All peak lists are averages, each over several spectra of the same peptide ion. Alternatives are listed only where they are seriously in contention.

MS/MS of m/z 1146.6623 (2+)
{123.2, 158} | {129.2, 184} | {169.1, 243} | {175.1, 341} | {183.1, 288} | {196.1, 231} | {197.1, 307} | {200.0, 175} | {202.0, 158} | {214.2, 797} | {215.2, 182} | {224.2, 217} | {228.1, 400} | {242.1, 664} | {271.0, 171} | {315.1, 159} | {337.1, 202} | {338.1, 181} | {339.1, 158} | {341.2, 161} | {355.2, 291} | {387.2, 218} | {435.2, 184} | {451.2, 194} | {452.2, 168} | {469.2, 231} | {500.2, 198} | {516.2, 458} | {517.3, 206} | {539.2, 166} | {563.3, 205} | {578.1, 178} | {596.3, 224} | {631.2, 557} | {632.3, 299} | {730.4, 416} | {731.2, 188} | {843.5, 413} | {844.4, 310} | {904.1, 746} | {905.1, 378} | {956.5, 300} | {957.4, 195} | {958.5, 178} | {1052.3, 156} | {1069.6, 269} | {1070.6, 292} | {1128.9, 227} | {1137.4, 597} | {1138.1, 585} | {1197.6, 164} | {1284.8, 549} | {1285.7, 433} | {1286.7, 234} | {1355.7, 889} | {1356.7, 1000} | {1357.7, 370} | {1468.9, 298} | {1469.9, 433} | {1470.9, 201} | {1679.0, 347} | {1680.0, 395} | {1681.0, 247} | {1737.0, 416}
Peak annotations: y1 at 175.1; y3 at 387.2; y4 at 516.2; y5 at 631.2; y6 at 730.4; y7 at 843.5; y8 at 956.5; y9 at 1069.6; y11 at 1285.7; y12 at 1356.7; y13 at 1469.9; y15 at 1680.0; y16 at 1737.0; b2 at 242.1; b3 at 355.2; b4 at 469.2; b2-H2O at 224.2; b3-H2O at 337.1; b4-H2O at 451.2; b5-NH3 at 539.2; b6-NH3 at 596.3; a2 at 214.2; precursor-H2O(2+) at 1137.4; y4 isotope at 517.3; y5 isotope at 632.3; y6 isotope at 731.2; y8 isotope at 957.4; y11 isotope at 1286.7; y12 isotope at 1357.7; y13 isotope at 1470.9; y15 isotope at 1681.0
Peptide: QIINSGPIIASQ[Deamidated]LLLVDEVIR (very likely)
Mods: deamidation on Q12
Theoretical neutral mass: 2291.3100 Da
Explained intensity: 55%
Backbone bonds with an ion: 16 of 20
Order not shown by the fragments: Q1-I2, P7-I8, S11-Q12, V19-I20

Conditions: Organism(s): Zea mays. These are HCD spectra. MS2 resolution: low (0.5 m/z tolerance).